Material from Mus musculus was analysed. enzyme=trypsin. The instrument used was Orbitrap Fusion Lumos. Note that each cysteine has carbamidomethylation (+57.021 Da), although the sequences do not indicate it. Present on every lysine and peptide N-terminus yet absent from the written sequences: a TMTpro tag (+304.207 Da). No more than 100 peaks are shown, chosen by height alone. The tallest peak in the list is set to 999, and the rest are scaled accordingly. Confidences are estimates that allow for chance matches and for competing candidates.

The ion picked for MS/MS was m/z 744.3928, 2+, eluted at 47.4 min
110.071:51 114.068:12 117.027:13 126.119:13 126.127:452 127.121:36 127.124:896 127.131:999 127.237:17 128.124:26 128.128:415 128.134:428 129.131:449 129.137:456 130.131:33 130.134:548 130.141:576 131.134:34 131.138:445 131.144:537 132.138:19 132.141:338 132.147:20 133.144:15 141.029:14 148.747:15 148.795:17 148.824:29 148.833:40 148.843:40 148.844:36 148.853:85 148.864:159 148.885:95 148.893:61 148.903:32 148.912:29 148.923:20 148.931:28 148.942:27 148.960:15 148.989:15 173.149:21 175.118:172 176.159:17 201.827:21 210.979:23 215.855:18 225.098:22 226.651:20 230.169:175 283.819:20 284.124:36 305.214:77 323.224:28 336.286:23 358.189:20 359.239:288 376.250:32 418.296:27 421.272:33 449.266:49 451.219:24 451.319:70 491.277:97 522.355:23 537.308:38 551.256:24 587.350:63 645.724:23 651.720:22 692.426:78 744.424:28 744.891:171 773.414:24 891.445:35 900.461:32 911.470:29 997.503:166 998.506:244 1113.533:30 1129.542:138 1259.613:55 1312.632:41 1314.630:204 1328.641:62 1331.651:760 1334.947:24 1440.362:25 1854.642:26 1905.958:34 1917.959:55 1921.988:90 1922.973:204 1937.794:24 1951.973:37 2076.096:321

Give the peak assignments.
175.118 (y1+), 359.239 (y3+), 587.350 (y5+), 773.414 (y7+), 997.503 (y9+), 376.250 (b1+), 491.277 (b2+), 451.219 (b6++), 1129.542 (b8+), 110.071 (immonium H), 305.214 (whole tag), 126.119 (tag reporter), 126.127 (tag reporter), 127.121 (tag reporter), 127.124 (tag reporter), 127.131 (tag reporter), 128.124 (tag reporter), 128.128 (tag reporter), 128.134 (tag reporter), 129.131 (tag reporter), 129.137 (tag reporter), 130.131 (tag reporter), 130.134 (tag reporter), 130.141 (tag reporter), 131.134 (tag reporter), 131.138 (tag reporter), 131.144 (tag reporter), 132.138 (tag reporter), 132.141 (tag reporter), 132.147 (tag reporter), 133.144 (tag reporter)

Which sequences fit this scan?
ADSHGELDLAR
Confidence: very high, 98%